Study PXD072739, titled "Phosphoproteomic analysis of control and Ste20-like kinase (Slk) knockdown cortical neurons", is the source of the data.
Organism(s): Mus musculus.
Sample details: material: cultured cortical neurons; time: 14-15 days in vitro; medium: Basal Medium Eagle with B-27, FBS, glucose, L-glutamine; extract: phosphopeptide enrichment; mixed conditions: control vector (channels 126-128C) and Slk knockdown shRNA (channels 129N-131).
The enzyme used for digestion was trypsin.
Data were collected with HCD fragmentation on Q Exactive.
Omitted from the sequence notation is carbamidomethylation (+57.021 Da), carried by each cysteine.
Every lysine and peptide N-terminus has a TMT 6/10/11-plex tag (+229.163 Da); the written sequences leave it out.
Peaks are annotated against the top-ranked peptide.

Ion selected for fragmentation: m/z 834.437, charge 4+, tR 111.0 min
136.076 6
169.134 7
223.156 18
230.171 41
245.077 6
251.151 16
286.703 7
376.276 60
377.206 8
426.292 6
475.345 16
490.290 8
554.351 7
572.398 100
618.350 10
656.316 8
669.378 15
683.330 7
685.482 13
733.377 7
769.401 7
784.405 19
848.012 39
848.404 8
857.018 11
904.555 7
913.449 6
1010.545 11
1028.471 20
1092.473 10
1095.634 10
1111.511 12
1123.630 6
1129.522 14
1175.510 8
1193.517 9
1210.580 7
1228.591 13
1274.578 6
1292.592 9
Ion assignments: {"572.40": "y3", "376.28": "y1", "230.17": "whole tag", "848.01": "y13-98^2", "1028.47": "b7-64", "784.41": "b5-64", "223.16": "HL-28 internal", "475.35": "y2", "251.15": "HL internal", "669.38": "b4-64", "1129.52": "b8-64", "1228.59": "b9-64", "685.48": "y4", "1092.47": "b7", "618.35": "b3", "1292.59": "b9", "1193.52": "b8", "490.29": "b2", "848.40": "b5", "377.21": "b1", "1175.51": "b8-18", "904.56": "y14-98^2", "286.70": "y3^2", "554.35": "b3-64", "733.38": "b4", "1274.58": "b9-18", "245.08": "DE internal", "426.29": "b2-64", "913.45": "b6-64"}
Top hit: M(+15.99)LQDDEDTVHLPFERGS(+79.97)LLQIPVK
Confidence in the match: very strong, 99%
PTMs: oxidation on M1 and phosphorylation on S17
Molecular formula: C139[13C]8H239N34[15N]2O47PS
Calculated monoisotopic mass: 3333.7086 Da
Intensity explained: 85%
Backbone bonds with an ion: 12 of 23
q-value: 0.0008
Protein: Sodium bicarbonate cotransporter 3 (Slc4a7, Q8BTY2)
Observed mass: 3333.719 Da